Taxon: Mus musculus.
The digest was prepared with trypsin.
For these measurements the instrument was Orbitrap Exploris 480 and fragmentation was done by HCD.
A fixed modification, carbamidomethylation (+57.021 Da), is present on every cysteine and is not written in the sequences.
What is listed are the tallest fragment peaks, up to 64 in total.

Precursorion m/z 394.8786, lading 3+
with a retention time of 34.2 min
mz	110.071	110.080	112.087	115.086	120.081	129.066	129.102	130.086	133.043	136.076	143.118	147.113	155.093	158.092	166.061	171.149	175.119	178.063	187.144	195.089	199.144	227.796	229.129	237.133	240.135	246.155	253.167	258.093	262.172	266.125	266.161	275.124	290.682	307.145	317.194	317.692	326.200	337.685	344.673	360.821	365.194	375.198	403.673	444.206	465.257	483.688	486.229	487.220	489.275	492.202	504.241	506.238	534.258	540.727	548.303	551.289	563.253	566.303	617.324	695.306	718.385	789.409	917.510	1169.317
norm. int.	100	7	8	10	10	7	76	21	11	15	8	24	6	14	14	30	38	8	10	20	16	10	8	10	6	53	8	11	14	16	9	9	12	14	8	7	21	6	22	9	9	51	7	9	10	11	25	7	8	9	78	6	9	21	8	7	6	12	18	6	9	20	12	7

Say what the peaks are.
ion	m/z
y1 +R	175.119
y2 +A	246.155
y3 +E	375.198
y4 +E	504.241
y5 +L	617.324
y7 +AT	789.409
y8 +K	917.510
b2 +AG	129.066
b3 +H	266.125
b5 +KA	465.257
b6 +T	566.303
y1-NH3	158.092
y2-NH3	229.129
y4-H2O	486.229
internal GH	195.089
internal HK	266.161
imm(H)	110.071
imm(R-NH3)	112.087

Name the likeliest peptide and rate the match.
AGHKATLEEAR (high)

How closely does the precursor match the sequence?
The theoretical m/z is 394.8790, which gives an error of -1.1 ppm.

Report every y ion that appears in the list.
y1, y2, y3, y4, y5, y7 and y8.

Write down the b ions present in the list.
b2, b3, b5 and b6.

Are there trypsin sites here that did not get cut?
Count: 1. Location: after K4.